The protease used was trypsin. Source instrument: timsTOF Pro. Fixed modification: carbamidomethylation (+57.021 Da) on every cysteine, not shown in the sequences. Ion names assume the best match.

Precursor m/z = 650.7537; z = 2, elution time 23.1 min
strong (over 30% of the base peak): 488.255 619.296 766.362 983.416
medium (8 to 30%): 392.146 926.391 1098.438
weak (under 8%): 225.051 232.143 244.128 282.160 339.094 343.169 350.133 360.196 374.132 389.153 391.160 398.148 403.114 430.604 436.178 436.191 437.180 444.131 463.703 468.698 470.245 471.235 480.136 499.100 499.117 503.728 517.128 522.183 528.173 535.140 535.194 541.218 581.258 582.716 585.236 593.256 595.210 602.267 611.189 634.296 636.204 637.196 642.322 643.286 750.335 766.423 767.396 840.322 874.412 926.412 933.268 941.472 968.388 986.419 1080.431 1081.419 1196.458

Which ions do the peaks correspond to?
  232.143 y2 +GR
  360.196 y3 +Q
  488.255 y4 +Q
  619.296 y5 +M
  766.362 y6 +F
  926.391 y7 +C
  463.703 y7++
  983.416 y8 +G
  1098.438 y9 +D
  535.140 b5
  343.169 y3-NH3
  470.245 y4-H2O
  471.235 y4-NH3
  602.267 y5-NH3
  1080.431 y9-H2O
  1081.419 y9-NH3
  541.218 y9-NH3++
  517.128 b5-H2O

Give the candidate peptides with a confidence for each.
DSDGCFMQQGR (high)

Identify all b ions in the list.
b5.

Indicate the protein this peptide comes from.
Alpha-2-macroglobulin-like isoform X2 (LOC109067848, A0A9Q9Y0I3, Cyprinus carpio), residues 1066 to 1076 (not unique: other genes encoding it, 7).

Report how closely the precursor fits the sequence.
Theory gives m/z 650.7559; the error is then -3.4 ppm.

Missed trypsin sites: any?
Zero.